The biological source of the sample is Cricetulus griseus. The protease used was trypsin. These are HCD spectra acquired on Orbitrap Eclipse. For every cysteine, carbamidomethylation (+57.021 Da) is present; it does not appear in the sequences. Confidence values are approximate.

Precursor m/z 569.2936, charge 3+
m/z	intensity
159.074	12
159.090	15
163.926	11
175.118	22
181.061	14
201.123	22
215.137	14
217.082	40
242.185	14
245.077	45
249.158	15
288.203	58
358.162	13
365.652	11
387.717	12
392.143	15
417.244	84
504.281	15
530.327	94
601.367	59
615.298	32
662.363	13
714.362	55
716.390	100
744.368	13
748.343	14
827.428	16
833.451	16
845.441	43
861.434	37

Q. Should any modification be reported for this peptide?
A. No modifications to list.

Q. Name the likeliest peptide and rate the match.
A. {"DELKEVFEDALEIR": 0.99}

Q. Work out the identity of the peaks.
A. y1 175.118, y2 288.203, y3 417.244, y4 530.327, y5 601.367, y6 716.390, y7 845.441, b2 245.077, b3 358.162, b5 615.298, b6 714.362, b7 861.434, y7-H2O 827.428, a2 217.082, int. LK 242.185, int. FED 392.143, int. KEVF 504.281

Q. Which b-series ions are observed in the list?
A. b2, b3, b5, b6 and b7.

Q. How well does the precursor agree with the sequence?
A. With a calculated m/z of 569.2930, the error comes to +1.1 ppm.

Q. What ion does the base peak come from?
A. m/z 716.390 corresponds to y6, i.e. the last 6 residues (DALEIR), charge 1+.